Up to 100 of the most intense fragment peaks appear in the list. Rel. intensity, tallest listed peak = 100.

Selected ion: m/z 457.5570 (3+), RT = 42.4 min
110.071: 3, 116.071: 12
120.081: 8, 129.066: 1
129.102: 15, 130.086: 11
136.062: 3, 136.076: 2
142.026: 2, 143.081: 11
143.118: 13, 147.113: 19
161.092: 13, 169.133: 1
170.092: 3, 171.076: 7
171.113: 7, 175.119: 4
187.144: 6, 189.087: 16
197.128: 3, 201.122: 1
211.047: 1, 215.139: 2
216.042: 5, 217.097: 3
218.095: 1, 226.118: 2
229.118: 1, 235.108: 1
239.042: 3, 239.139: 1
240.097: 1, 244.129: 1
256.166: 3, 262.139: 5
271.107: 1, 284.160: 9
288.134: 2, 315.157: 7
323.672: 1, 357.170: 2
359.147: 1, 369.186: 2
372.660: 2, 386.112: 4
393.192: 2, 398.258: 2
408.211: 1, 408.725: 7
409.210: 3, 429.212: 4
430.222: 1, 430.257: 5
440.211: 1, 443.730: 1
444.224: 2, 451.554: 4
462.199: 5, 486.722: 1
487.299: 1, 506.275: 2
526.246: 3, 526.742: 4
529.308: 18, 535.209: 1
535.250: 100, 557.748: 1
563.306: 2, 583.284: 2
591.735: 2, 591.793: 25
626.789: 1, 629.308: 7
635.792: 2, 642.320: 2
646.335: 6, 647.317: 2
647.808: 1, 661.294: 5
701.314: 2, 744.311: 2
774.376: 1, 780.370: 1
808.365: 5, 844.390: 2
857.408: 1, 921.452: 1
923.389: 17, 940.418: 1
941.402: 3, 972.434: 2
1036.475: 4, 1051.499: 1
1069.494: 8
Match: STIPDRYEFDK
Est. probability: 99%
Mods: none
Elemental formula: C61H91N15O21
Calculated mass: 1369.6514 Da
Explained intensity: 58%
Backbone bonds with an ion: 9 of 10
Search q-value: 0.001
Protein match: Protein kinase domain-containing protein (PA4673.15, C6JW53)
Taxon: Pseudomonas aeruginosa
Measured neutral mass: 1369.649 Da
Residues whose order the peaks leave open: Y7-E8
Peak labels: {"y8^2+": 535.250, "y9^2+": 591.793, "y1": 147.113, "b2": 189.087, "y1-H2O": 129.102, "a2": 161.092, "y1-NH3": 130.086, "b3-H2O": 284.160, "y8": 1069.494, "imm(F)": 120.081, "b2-H2O": 171.076, "TI-CO internal": 187.144, "PDRYE internal": 661.294, "PDRYEF internal": 808.365, "y2": 262.139, "precursor-H2O^3+": 451.554, "y8-NH3^2+": 526.742, "y6^2+": 429.212, "y3": 409.210, "y8-H2O^2+": 526.246, "TI-H2O internal": 197.128, "y7": 972.434, "y8^3+": 357.170, "y10^2+": 642.320, "TI internal": 215.139, "y5": 701.314, "imm(Y)": 136.076, "PDR internal": 369.186, "y9-NH3^2+": 583.284, "y6": 857.408, "y2-H2O": 244.129, "y7^2+": 486.722}

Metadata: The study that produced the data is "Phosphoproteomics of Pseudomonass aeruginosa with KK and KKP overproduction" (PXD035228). Sample from Pseudomonas aeruginosa PAO1. The sample: strain: PAO1; genotype: overexpression of pfkA-pfkB-pfpC (KKP) from pHERD20T; treatment: L-arabinose induction; medium: LB with ampicillin. Proteolytic enzyme: trypsin. MS2 spectra: HCD, acquired on Q Exactive HF.